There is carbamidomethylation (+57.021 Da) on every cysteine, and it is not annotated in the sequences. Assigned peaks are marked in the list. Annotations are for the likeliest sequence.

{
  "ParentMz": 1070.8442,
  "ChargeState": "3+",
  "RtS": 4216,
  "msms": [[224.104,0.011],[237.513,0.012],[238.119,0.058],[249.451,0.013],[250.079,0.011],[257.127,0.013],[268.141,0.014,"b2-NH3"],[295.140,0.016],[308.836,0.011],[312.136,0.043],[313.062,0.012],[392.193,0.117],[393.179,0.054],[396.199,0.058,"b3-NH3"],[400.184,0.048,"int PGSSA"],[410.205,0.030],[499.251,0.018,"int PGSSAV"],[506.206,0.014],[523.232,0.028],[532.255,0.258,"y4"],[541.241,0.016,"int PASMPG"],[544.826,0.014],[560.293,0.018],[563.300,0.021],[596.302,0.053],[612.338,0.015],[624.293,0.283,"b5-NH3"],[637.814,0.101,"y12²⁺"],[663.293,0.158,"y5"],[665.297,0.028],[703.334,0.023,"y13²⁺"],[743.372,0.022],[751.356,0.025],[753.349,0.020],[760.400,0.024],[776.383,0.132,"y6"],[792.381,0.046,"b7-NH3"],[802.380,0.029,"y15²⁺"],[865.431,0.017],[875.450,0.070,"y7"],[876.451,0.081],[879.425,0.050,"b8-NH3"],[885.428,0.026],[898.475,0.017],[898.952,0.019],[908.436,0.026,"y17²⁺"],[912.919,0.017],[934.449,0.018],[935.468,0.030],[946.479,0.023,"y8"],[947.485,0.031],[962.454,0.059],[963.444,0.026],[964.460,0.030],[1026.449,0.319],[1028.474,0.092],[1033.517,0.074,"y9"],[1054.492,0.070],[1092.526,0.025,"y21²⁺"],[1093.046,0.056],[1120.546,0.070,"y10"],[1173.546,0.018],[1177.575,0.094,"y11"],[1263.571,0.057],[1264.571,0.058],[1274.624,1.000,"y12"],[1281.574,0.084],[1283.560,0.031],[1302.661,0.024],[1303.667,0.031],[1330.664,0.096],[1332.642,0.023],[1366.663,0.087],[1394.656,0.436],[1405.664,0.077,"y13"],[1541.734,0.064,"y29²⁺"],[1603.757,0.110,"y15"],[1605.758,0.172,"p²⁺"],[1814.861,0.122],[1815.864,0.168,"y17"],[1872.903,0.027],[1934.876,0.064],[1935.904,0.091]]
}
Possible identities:
1) QRQPMPASMPGTLPN[+0.9840]PTMPGSSAVLMPMER (prob. 45%)
2) Q[+0.9840]RQPMPASMPGTLPNPTMPGSSAVLMPMER (prob. 40%)
3) QRQ[+0.9840]PMPASMPGTLPNPTMPGSSAVLMPMER (prob. 5%)
The site of the modification is ambiguous.

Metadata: organism=Homo sapiens. The proteins underwent trypsin digestion. The experiment used HCD for fragmentation.